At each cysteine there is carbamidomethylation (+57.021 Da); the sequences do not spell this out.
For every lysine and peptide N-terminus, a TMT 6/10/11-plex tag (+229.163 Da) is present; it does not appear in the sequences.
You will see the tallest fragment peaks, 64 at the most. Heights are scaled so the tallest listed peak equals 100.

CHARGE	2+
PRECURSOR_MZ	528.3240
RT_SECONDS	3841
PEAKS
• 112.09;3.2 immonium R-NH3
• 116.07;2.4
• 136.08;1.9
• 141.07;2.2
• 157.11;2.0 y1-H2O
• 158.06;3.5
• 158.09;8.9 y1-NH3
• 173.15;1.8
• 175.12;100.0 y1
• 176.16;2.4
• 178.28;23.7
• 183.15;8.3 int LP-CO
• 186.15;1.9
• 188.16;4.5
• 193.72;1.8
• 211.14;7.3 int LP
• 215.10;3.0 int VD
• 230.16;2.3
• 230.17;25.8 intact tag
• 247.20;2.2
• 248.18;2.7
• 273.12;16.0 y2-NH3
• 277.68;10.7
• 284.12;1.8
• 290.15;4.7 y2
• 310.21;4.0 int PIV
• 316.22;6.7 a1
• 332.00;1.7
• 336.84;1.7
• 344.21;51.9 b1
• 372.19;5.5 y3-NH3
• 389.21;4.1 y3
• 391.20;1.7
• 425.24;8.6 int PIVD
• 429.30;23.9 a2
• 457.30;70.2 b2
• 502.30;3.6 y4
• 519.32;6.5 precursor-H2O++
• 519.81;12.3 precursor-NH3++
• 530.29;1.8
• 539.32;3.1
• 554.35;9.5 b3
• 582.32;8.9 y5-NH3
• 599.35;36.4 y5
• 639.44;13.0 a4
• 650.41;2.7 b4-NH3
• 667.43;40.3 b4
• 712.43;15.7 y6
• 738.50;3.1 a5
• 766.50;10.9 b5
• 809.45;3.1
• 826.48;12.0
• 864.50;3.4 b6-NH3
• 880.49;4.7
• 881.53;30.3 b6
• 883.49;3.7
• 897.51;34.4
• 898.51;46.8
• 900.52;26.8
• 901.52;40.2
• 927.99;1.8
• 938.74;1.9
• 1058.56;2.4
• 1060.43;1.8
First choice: NLPIVDR
Assignment confidence: 99%
Mods: only the fixed ones
Theoretical neutral mass: 1054.6338 Da
Explained intensity: 68%
Cleavages seen: 6 of 6
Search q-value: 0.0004
Peptide ends: one end was not made by the enzyme

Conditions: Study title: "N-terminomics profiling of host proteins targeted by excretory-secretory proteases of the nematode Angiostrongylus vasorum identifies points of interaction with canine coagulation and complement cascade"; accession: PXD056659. The study's record names Canis lupus familiaris and Angiostrongylus vasorum. Sample details: material: serum; health: healthy; tmt channels: Angiostrongylus vasorum ESP-treated and PBS control, 5 dogs each; extract: post-polymer N-terminal peptides (TAILS). Protease used: trypsin. The mass spectrometer used was Orbitrap Fusion Lumos, with HCD as the fragmentation method.